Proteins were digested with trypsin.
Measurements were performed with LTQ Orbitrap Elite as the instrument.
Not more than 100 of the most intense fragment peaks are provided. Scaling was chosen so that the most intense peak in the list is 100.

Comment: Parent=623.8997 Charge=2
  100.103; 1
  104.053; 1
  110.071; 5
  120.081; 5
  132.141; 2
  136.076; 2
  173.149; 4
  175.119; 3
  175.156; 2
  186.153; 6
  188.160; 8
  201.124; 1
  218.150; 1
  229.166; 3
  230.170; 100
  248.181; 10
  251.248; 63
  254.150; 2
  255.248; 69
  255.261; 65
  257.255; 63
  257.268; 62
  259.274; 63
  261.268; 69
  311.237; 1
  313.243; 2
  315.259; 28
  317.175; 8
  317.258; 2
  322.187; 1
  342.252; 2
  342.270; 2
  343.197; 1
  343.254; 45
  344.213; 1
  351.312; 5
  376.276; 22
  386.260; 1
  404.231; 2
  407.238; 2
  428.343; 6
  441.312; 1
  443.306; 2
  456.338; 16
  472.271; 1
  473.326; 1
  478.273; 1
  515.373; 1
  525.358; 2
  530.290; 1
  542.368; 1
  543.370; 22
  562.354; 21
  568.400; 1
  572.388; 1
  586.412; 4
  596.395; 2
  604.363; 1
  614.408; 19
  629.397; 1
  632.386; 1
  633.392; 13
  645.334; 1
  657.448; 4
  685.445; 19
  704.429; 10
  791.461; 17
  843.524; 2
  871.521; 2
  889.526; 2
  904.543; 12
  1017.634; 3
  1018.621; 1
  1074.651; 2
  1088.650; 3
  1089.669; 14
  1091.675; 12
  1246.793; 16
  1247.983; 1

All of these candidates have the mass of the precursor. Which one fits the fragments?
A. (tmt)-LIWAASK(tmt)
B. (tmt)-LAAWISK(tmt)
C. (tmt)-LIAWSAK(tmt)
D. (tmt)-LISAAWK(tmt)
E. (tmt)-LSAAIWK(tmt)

The answer is D. Totals of matched b and y ions: 6 for A, 4 for B, 6 for C, 12 for D and 6 for E.

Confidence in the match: very high, 99%
Matched peaks:
230.170  tag ion
315.259  a1
343.197  int ISAA
343.254  b1
376.276  y1
428.343  a2
456.338  b2
515.373  a3
525.358  b3-18
543.370  b3
562.354  y2
586.412  a4
596.395  b4-18
614.408  b4
633.392  y3
657.448  a5
685.445  b5
704.429  y4
791.461  y5
843.524  a6
871.521  b6
904.543  y6
1246.793  precursor